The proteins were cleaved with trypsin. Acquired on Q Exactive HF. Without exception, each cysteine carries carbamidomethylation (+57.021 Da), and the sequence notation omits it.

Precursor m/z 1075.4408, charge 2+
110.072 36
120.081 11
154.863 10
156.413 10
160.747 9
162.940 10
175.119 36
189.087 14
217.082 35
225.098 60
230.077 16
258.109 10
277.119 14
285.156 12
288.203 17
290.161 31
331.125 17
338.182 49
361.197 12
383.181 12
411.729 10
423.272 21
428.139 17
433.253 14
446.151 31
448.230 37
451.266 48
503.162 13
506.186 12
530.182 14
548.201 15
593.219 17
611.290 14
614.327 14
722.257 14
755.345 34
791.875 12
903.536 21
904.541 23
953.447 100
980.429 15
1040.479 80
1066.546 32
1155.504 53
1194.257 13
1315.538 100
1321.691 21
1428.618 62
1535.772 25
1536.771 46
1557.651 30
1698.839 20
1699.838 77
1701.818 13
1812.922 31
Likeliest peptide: SENDFELCDSPTGSYSWR
Conf.: almost certain
Modifications: only the fixed ones; Theoretical neutral mass: 2148.8695 Da; Error: -1.1 ppm; Share of listed intensity explained: 50%; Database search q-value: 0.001; Neutral mass: 2148.867 Da; Stretches of unproven order: S1-E2, P11-T12, G13-S14
Peak identities:
110.072 36 ?
120.081 11 immonium F
154.863 10 ?
156.413 10 ?
160.747 9 ?
162.940 10 ?
175.119 36 y1
189.087 14 a2
217.082 35 b2
225.098 60 ?
230.077 16 int(ND)
258.109 10 ?
277.119 14 int(FE)
285.156 12 ?
288.203 17 ?
290.161 31 ?
331.125 17 b3
338.182 49 ?
361.197 12 y2
383.181 12 ?
411.729 10 ?
423.272 21 ?
428.139 17 b4-H2O
433.253 14 ?
446.151 31 b4
448.230 37 y3
451.266 48 ?
503.162 13 ?
506.186 12 int(ENDF)
530.182 14 ?
548.201 15 ?
593.219 17 b5
611.290 14 y4
614.327 14 ?
722.257 14 b6
755.345 34 y6
791.875 12 ?
903.536 21 ?
904.541 23 ?
953.447 100 y8
980.429 15 ?
1040.479 80 y9
1066.546 32 ?
1155.504 53 y10
1194.257 13 ?
1315.538 100 y11
1321.691 21 ?
1428.618 62 y12
1535.772 25 ?
1536.771 46 ?
1557.651 30 y13
1698.839 20 ?
1699.838 77 ?
1701.818 13 ?
1812.922 31 ?